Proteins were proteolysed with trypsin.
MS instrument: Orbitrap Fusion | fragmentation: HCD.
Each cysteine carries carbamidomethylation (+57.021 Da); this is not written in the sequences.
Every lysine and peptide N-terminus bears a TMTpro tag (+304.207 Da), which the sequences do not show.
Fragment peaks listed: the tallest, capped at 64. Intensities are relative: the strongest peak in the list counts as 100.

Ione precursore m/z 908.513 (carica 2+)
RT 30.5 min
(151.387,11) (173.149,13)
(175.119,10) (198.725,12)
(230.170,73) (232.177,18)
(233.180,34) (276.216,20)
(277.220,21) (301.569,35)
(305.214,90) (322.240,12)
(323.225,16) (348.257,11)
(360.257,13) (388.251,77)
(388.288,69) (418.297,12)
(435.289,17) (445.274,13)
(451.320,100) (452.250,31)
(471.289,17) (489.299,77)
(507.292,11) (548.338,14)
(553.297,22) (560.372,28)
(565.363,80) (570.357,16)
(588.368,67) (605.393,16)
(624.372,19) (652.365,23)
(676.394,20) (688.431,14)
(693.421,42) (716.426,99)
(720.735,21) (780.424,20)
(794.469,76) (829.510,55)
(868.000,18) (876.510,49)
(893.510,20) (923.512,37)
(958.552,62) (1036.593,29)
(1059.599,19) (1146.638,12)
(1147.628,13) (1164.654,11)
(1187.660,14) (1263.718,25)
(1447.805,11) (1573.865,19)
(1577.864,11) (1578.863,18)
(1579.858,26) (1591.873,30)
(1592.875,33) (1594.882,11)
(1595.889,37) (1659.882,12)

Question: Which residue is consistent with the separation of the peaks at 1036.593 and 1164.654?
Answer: For a gap of 128.061, the match is glutamine (Q), with residue mass 128.059.

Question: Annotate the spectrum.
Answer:
y1 451.320
b4-CH4SO 716.426
intact tag 305.214
y2 565.363
b2-CH4SO 489.299
y4 794.469
b3-CH4SO 588.368
b6-CH4SO 958.552
b5-CH4SO 829.510
precursor-CH4SO++ 876.510
y3 693.421
y5 923.512
b1 452.250
y6 1036.593
y8 1263.718
b3 652.365
b2 553.297
b5 893.510
b4 780.424
y3-NH3 676.394
a3 624.372
b7-CH4SO 1059.599
b8-CH4SO 1187.660
y2-NH3 548.338
y7-NH3 1147.628
y7-H2O 1146.638
y7 1164.654

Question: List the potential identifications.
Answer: M[+15.9949]TVQLETQNK, 99%

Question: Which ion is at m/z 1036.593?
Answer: m/z 1036.593 represents y6, namely the last 6 residues (LETQNK), charge 1+.

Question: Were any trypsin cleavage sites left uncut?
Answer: No.

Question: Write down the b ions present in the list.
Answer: b1, b2, b3, b4 and b5.

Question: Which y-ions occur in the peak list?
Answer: y1, y2, y3, y4, y5, y6, y7 and y8.